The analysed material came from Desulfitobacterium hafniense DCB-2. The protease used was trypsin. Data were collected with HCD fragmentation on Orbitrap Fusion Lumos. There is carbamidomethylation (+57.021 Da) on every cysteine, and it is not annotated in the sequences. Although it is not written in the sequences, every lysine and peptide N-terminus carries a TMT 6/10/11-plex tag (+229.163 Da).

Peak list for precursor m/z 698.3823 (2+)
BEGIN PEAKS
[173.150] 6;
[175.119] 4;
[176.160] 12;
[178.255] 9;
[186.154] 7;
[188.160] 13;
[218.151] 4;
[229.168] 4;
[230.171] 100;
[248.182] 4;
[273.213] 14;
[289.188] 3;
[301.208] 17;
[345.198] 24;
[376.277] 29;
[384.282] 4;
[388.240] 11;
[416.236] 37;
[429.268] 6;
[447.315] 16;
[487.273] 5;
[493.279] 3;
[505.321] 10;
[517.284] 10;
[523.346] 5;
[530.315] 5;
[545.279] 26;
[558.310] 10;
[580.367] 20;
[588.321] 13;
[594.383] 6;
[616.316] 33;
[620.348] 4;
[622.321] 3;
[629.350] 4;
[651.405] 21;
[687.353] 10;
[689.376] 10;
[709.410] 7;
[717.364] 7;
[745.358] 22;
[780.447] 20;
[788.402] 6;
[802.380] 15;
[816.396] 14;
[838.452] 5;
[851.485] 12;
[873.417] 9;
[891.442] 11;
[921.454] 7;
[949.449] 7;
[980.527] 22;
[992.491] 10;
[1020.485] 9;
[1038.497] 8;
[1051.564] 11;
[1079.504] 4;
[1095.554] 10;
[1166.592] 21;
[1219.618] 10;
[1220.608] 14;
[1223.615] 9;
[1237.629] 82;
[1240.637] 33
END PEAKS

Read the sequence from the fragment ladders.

A precursor at m/z 698.3823 with charge 2+ means a neutral mass of 1394.750 Da.

Starting from water plus a proton (19.018), the y series reads from the C-terminus:
y1 376.277: +357.259 = K(+229.16)
y2 505.321: +129.044 = E
y3 620.348: +115.027 = D
y5 838.452: +218.104 = a gap that could be A + F
y7 1095.554: +257.102 = a gap that could be A + W, or C(+57.02) + P, or E + Q
Taking the last y ion from MH+ leaves 300.20 = A with the terminal +229.16

b series read N-terminus first; origin at a proton (1.007):
b1 301.208: +300.201 = A with the terminal +229.16
b2 429.268: +128.060 = Q
b3 558.310: +129.042 = E
b4 629.350: +71.040 = A
b6 891.442: +262.092 = a gap that could be D + F, or M + M
b7 1020.485: +129.043 = E
The gap from the last b ion to the whole peptide (MH+, less water) is 357.26, which corresponds to K(+229.16)

Given the precursor mass, the b ion at 629.350 and the y ion at 620.348 break bonds that are 147.07 apart: F

The peptide assignment is AQEAFDEK, for which the calculated mass is 1394.745 Da.

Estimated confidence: 0.99
Annotated peaks: y1 at 376.277; y2 at 505.321; y3 at 620.348; y5 at 838.452; y7 at 1095.554; b1 at 301.208; b2 at 429.268; b3 at 558.310; b4 at 629.350; b6 at 891.442; b7 at 1020.485; a1 at 273.213; a3 at 530.315; a7 at 992.491; prec-H2O++ at 689.376; intact tag at 230.171